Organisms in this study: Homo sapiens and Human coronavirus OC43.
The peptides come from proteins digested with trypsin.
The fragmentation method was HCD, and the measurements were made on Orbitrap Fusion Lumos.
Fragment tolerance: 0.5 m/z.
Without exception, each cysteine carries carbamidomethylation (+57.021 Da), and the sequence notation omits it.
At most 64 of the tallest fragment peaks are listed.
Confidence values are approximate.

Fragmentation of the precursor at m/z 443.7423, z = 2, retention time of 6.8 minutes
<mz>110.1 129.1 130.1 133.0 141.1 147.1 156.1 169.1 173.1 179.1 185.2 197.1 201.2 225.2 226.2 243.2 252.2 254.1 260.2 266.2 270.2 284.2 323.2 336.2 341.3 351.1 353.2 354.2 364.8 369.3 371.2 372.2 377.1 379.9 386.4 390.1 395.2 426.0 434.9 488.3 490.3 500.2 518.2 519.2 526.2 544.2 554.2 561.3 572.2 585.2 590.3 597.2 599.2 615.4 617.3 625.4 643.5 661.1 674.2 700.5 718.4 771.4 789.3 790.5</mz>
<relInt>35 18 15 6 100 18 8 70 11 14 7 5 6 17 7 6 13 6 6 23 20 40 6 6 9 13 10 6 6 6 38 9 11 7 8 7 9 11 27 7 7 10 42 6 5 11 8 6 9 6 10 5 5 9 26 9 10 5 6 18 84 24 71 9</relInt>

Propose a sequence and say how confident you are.
* PATVFSHK: 99%

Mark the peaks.
y1 147.1
y2 284.2
y3 371.2
y4 518.2
y5 617.3
y6 718.4
y7 789.3
y7^2+ 395.2
b2 169.1
b3 270.2
b4 369.3
y1-H2O 129.1
y2-H2O 266.2
y3-H2O 353.2
y4-H2O 500.2
y5-H2O 599.2
y7-H2O 771.4
b3-H2O 252.2
b6-H2O 585.2
a2 141.1
a5 488.3
p-H2O^2+ 434.9
imm. H 110.1
y3 isotope 372.2
y4 isotope 519.2
y7 isotope 790.5

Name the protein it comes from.
GPI-anchor transamidase (PIGK, Q92643, Homo sapiens), residues 99 to 106.